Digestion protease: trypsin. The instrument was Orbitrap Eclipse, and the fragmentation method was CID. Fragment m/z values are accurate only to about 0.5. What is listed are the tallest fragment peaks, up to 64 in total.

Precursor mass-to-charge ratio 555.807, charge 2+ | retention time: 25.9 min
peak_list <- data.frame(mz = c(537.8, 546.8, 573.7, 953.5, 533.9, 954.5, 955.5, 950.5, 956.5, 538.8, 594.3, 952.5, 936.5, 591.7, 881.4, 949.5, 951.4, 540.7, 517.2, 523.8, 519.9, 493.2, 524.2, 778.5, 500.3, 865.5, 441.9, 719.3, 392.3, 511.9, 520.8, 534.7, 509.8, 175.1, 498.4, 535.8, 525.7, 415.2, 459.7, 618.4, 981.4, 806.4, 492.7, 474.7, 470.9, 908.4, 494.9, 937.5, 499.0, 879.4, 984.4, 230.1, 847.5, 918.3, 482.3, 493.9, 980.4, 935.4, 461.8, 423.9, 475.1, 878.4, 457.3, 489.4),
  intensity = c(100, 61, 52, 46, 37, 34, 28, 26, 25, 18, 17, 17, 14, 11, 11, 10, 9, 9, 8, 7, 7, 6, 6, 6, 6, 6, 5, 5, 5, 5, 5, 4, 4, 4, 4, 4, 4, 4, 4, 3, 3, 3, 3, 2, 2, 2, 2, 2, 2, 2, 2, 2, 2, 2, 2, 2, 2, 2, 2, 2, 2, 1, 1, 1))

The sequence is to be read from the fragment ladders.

The precursor appears at m/z 555.807 with charge 2+; its neutral mass is 1109.599 Da.

Here is the y series, read from the C-terminus and starting from water plus a proton (19.018):
y1 175.1: +156.1 = R
y? 517.2: +342.1 = a gap that may be R + W (this step gives no order)
y? 618.4: +101.2 = T
y? 719.3: +100.9 = T
Subtracting the last y ion from MH+: 391.3 = S with the terminal +304.21

Reading the b ions from the N-terminus, with a proton (1.007) as the start:
b1 392.3: +391.3 = S with the terminal +304.21
b2 493.2: +100.9 = T
b3 594.3: +101.1 = T
b5 778.5: +184.2 = a gap that may be A + L/I, or P + S (this step gives no order)
b6 865.5: +87.0 = S
b7 936.5: +71.0 = A
(MH+ - H2O) less the final b ion: 156.1 = R

So far the sequence reads [+304.2071]-STT{184.2}SAR, with masses in place of the unread parts.

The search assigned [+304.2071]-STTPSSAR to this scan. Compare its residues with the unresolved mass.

184.2 = PS (calculated 184.085)
Total: 1109.600 Da calculated, 1109.599 Da from the precursor.

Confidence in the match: 0.99
Annotated peaks: 546.8 [prec-H2O²⁺]; 594.3 [b3]; 936.5 [b7]; 517.2 [y5]; 493.2 [b2]; 778.5 [b5]; 500.3 [y5-NH3]; 865.5 [b6]; 719.3 [y7]; 392.3 [b1]; 175.1 [y1]; 618.4 [y6]; 908.4 [a7]; 937.5 [b7+i]; 847.5 [b6-H2O]